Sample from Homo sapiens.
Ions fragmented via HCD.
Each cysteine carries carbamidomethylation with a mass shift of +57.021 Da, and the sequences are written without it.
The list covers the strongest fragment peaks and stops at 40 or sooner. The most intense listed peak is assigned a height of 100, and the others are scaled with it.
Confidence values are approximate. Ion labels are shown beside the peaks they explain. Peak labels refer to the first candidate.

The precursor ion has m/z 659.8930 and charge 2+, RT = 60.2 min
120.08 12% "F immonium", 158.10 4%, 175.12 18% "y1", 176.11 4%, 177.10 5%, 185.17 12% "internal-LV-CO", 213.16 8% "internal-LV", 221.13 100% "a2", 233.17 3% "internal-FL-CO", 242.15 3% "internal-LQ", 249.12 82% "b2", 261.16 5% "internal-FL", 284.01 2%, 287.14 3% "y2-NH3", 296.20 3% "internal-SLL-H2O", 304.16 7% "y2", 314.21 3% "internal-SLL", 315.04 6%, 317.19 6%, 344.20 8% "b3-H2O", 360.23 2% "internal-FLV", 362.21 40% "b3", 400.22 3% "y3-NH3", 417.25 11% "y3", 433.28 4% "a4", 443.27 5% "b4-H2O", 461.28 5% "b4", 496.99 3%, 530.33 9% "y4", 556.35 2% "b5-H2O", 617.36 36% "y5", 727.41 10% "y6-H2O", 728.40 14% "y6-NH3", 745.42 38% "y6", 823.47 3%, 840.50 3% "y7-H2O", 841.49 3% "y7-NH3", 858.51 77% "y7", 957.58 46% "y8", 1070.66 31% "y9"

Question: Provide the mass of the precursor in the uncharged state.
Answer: 1317.771 Da, found by subtracting 1.00728 from the m/z and multiplying the difference by 2.

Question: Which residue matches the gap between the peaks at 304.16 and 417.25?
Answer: They sit 113.09 apart, and that matches leucine or isoleucine (L/I) (residue mass 113.08).

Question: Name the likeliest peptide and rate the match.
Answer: TFLVLQSLLER (near certain)

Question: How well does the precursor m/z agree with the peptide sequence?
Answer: +4.4 ppm, based on a calculated m/z of 659.8901.

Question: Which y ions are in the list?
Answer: y1, y2, y3, y4, y5, y6, y7, y8 and y9.

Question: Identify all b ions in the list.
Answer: b2, b3 and b4.

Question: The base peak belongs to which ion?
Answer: The peak at m/z 221.13 is a2: the first 2 residues (TF), charge 1+, minus CO.